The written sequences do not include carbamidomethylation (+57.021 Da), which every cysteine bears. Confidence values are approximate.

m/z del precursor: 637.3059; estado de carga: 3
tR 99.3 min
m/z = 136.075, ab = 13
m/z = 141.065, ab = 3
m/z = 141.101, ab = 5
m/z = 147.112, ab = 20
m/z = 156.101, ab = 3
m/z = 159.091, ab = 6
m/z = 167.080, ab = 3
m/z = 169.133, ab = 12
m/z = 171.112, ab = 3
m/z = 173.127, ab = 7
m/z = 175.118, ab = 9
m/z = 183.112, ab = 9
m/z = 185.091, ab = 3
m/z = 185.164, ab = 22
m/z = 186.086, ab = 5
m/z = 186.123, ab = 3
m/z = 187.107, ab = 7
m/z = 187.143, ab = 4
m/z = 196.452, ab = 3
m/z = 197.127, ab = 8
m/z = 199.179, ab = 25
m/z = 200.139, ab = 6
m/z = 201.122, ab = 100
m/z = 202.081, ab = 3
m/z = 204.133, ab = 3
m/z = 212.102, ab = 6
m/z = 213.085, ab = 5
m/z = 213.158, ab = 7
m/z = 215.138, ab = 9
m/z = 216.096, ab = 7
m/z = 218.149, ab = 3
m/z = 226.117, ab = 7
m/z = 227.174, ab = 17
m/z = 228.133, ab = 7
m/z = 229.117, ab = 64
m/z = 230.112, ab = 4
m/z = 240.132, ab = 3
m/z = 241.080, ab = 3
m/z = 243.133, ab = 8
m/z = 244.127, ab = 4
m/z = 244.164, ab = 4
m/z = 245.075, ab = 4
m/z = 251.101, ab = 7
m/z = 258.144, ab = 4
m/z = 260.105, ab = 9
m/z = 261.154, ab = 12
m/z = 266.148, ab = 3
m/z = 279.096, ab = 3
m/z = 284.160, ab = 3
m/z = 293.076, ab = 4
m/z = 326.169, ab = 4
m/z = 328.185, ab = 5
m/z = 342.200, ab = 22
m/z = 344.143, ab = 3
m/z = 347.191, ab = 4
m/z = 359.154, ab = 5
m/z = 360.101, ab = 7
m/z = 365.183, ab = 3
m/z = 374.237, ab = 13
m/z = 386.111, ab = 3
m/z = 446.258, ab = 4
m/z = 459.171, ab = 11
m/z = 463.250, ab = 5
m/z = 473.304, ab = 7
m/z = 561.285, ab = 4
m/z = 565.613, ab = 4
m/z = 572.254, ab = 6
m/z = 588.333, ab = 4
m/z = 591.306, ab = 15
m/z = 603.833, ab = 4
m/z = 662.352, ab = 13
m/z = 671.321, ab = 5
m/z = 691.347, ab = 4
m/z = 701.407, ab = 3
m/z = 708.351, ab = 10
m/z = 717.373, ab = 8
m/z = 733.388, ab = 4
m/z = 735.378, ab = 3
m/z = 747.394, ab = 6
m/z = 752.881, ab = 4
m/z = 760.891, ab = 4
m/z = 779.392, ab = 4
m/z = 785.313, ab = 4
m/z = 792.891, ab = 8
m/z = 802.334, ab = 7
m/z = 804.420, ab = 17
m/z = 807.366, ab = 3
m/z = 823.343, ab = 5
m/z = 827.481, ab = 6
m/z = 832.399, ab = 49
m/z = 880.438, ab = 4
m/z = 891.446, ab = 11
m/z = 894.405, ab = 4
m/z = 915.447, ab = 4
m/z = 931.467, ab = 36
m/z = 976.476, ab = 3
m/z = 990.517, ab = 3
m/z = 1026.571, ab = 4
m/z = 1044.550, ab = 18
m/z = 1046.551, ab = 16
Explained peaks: y1 +K at 147.11 | y2 +A at 218.15 | y5 +ASS at 463.25 | y7 +GA at 591.31 | y9 +GV at 747.39 | y10 +G at 804.42 | y11 +S at 891.45 | y12 +V at 990.52 | b3 +MGA at 260.11 | b8 at 823.34 | y2-H2O at 200.14 | y2-NH3 at 201.12 | internal-SGG at 202.08 | internal-AAS-H2O at 212.10 | internal-GAV at 228.13 | internal-AAS at 230.11 | internal-PVS-H2O at 266.15 | internal-PVS at 284.16
Likeliest peptide: MGAVFMDAPVSGGVGAASSAK
Confidence in the match: good
PTMs: none | Chemical formula: C81H132N22O27S2 | Precursor mass error: -6.0 ppm | Backbone bonds with an ion: 10 of 20
Likely co-fragmented peptide: KDDPMTNLNTAFDVAEK (3+), giving b2 at 244.13 | y3 at 347.19 | b3 at 359.15 | y4 at 446.26 | y5 at 561.29 | y6 at 708.35 | y7 at 779.39 | b7 at 802.33 | y8 at 880.44

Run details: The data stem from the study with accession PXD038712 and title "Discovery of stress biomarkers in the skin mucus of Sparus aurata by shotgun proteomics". The sample under study is from Sparus aurata. Conditions of this sample: material: skin mucus; treatment: hypoxia. Protein digestion was performed with trypsin. Acquired on Q Exactive.